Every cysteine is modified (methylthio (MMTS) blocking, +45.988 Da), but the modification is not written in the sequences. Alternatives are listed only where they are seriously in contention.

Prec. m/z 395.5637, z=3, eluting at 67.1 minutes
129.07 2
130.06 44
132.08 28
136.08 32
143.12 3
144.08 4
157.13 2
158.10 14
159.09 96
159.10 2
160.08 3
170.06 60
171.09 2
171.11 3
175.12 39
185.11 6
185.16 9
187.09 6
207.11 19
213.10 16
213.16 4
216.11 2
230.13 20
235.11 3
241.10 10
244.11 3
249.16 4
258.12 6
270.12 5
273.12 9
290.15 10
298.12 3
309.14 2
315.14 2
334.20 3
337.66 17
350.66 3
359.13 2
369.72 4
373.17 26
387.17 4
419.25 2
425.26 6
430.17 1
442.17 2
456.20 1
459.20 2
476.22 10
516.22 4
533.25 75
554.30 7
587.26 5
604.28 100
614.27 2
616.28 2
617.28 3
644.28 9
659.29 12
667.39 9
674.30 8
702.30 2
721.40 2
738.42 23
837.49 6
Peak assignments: 175.12 y1 +R | 425.26 y3 +HI | 554.30 y4 +E | 667.39 y5 +L | 334.20 y5++ | 738.42 y6 +A | 369.72 y6++ | 837.49 y7 +V | 419.25 y7++ | 235.11 b2 +AY | 721.40 y6-NH3 | 207.11 a2 | 136.08 imm. Y
Sequences that fit:
1. AYIVALEHIR - 99%
Molecular formula: C55H89N15O14 | Precursor error: -1.7 ppm | Bonds covered: 7 of 9 | Precursor neutral mass: 1183.669 Da | Stretches of unproven order: A1-Y2, H8-I9

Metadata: The specimen is from Marchantia polymorpha. The protease used was trypsin. Acquired on Orbitrap Exploris 480 with HCD.